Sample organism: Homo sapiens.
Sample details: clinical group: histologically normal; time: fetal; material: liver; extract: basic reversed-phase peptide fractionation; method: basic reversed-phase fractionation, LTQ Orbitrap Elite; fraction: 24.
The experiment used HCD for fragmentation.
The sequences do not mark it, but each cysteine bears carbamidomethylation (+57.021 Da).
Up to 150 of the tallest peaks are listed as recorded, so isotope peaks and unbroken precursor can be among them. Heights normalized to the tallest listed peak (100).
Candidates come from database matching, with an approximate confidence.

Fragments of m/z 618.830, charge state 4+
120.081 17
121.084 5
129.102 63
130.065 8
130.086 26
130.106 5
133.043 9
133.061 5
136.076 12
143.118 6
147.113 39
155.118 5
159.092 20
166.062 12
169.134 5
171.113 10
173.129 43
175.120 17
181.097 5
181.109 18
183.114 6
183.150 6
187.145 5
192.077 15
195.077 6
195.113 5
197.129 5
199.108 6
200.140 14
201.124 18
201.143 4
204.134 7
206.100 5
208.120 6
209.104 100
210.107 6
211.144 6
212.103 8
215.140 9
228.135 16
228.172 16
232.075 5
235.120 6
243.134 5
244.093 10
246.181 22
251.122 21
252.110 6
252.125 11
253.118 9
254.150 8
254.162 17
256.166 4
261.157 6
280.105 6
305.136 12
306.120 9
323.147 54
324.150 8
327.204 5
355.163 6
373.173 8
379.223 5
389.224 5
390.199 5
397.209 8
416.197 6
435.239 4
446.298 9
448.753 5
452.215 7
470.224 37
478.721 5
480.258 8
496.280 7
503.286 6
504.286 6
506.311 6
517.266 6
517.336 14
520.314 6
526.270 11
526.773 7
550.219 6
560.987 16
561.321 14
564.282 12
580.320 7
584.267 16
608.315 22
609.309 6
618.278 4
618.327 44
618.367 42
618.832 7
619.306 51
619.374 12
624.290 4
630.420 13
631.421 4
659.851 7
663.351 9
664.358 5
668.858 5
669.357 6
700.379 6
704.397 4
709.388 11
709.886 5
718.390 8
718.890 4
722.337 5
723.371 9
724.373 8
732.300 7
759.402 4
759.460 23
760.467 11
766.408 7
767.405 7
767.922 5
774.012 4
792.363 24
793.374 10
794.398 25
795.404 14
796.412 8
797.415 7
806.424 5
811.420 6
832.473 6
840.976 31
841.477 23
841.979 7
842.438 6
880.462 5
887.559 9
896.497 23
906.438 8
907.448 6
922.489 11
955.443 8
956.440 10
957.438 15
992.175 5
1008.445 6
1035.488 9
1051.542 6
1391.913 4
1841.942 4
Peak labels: 129.102 y1-H2O; 130.086 y1-NH3; 130.106 y1-H2O 13C; 147.113 y1; 159.092 W immonium; 173.129 y3++; 181.109 a2; 209.104 b2; 210.107 b2 13C; 215.140 y4-NH3++; 228.172 y2-H2O; 246.181 y2; 305.136 b3-H2O; 306.120 b3-NH3; 323.147 b3; 324.150 b3 13C; 355.163 PEQ internal; 373.173 TGVD internal; 446.298 y4; 470.224 PTGVD internal; 480.258 PRPE internal; 517.336 y5; 560.987 y14+++; 561.321 y14+++ 13C; 608.315 PRPEQ internal; 618.832 precursor++++; 630.420 y6; 631.421 y6 13C; 759.460 y7; 760.467 y7 13C; 792.363 b8; 794.398 PRPEQW internal; 795.404 PRPEQW internal 13C; 796.412 PRPEQW internal 13C2; 797.415 PRPEQW internal 13C3; 840.976 y14++; 841.477 y14++ 13C; 841.979 y14++ 13C2; 887.559 y8
Call: AHNPTGVDPRPEQWKEIATVVK, confident
Modifications: none
Calculated monoisotopic mass: 2471.2921 Da
Matched intensity: 45%
Source protein: Aspartate aminotransferase, mitochondrial (GOT2, P00505)
Taxon: Homo sapiens
Precursor neutral mass: 2471.291 Da
Order taken from the database: A1-H2, P4-D8, P9-W14